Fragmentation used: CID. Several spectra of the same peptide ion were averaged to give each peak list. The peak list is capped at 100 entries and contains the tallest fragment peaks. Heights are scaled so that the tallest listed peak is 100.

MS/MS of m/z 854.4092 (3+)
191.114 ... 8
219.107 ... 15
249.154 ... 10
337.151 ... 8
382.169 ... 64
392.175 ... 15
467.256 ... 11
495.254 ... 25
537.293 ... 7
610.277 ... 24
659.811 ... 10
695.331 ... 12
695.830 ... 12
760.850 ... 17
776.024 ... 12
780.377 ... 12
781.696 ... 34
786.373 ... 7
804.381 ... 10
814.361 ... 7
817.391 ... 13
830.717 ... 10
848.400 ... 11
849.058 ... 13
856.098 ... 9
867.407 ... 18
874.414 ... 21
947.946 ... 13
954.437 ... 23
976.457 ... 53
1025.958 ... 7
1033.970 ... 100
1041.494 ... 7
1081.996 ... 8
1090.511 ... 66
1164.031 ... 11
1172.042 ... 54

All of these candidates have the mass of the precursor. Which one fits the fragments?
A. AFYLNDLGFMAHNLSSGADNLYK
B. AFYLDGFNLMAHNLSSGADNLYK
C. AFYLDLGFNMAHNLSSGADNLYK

Option B.

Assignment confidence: 99%
Explained peaks:
1033.970  y_19++
1090.511  y_20++
382.169  b_3+
1172.042  y_21++
976.457  y_18++
781.696  y_21+++
495.254  b_4+
610.277  b_5+
954.437  y_9+
874.414  y_16++
867.407  y_8+
760.850  y_14++
219.107  b_2+
392.175  internal-YLD
947.946  y_17++
817.391  y_15++
695.830  y_13++ isotope
695.331  y_13++
780.377  y_7+
848.400  p-H2O+++
467.256  a_4+
830.717  y_22+++
804.381  b_14++
659.811  y_12++
191.114  a_2+
1081.996  y_20-NH3++
537.293  y_4+
1041.494  b_9+
814.361  b_7+
786.373  a_7+